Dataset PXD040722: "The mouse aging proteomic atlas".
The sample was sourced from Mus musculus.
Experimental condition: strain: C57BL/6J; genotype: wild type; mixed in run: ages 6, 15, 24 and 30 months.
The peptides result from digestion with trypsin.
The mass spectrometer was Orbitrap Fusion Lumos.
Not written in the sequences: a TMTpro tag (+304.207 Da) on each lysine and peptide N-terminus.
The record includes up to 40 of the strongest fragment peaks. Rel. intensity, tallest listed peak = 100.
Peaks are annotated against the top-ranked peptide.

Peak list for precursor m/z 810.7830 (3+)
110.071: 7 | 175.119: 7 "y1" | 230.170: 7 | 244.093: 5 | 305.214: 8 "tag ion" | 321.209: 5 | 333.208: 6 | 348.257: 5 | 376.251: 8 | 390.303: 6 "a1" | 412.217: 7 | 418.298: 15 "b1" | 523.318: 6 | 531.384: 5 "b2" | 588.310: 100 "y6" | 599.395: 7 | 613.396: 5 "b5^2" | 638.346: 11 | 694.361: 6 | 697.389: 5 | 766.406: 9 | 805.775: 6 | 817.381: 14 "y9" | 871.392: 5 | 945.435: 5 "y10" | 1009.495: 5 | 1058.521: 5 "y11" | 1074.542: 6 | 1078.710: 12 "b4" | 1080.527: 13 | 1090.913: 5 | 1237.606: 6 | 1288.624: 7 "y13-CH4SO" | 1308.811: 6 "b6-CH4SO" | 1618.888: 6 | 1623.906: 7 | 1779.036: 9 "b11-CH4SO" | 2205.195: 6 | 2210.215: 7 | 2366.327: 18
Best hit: IIKDFM[+15.9949]IQGGDPTGTGR
Certainty: 99%
Other contenders: nothing close
PTMs: oxidation on M6 | Precursor error: +1.6 ppm | Cleavages seen: 9 of 16 | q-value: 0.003 | Species: Mus musculus